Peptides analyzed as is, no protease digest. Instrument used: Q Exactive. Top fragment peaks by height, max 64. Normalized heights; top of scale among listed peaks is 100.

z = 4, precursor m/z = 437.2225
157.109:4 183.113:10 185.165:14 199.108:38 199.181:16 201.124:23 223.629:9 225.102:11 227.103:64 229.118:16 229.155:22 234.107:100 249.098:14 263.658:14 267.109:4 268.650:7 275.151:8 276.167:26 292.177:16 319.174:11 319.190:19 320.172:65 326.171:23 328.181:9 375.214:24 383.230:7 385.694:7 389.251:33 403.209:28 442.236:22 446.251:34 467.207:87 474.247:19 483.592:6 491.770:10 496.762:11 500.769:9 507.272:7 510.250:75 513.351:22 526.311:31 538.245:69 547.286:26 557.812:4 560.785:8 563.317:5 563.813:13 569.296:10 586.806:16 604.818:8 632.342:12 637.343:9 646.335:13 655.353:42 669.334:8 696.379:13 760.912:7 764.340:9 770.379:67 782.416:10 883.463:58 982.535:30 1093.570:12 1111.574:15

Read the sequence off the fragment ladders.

Since the precursor at m/z 437.2225 has charge 4+, its neutral mass is 1744.861 Da.

The y-ion series, read from the C-terminus, with a start of 19.018 (water plus a proton):
y2 276.167: +257.149 = a gap that may be E + K, or R + T (this step gives no order)
y3 389.251: +113.084 = L/I
y4 526.311: +137.060 = H
y5 655.353: +129.042 = E
y6 770.379: +115.026 = D
y7 883.463: +113.084 = L/I
y8 982.535: +99.072 = V
y9 1111.574: +129.039 = E
Delta mass, final y ion to intact peptide (MH+): 634.29 = an unassigned stretch

Series: b; read from: N-terminus; start: a proton (1.007):
b2 320.172: +319.165 = a gap that may be R + Y (this step gives no order)
b3 467.207: +147.035 = M(+15.99)
b4 538.245: +71.038 = A
b6 764.340: +226.095 = a gap that may be E + P (this step gives no order)

From b 538.245, y 1111.574 and the neutral mass: 97.06 = P

From these steps alone: {319.165}M[+15.9949]APEVLDEHL{257.149}. Mass does not tell L from I, so L stands for either.

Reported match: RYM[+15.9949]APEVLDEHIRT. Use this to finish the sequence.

RY weighs 319.164, for the gap of 319.165.
RT weighs 257.149, for the gap of 257.149.
Its calculated mass is 1744.857 Da, and the precursor gives 1744.861.

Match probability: 99%
Peak assignments: 199.108 = internal PE-CO; 201.124 = internal EV-CO; 225.102 = b3-H2O++; 227.103 = internal PE; 229.118 = internal EV; 234.107 = b3++; 249.098 = internal EH-H2O; 263.658 = y4++; 267.109 = internal EH; 276.167 = y2; 292.177 = a2; 319.174 = y5-H2O++; 320.172 = b2; 326.171 = internal PEV; 328.181 = y5++; 385.694 = y6++; 389.251 = y3; 403.209 = b3-CH4SO; 442.236 = y7++; 467.207 = b3; 474.247 = b4-CH4SO; 491.770 = y8++; 510.250 = a4; 526.311 = y4; 538.245 = b4; 547.286 = y9-H2O++; 604.818 = y10++; 637.343 = y5-H2O; 655.353 = y5; 764.340 = b6; 770.379 = y6; 883.463 = y7; 982.535 = y8; 1093.570 = y9-H2O; 1111.574 = y9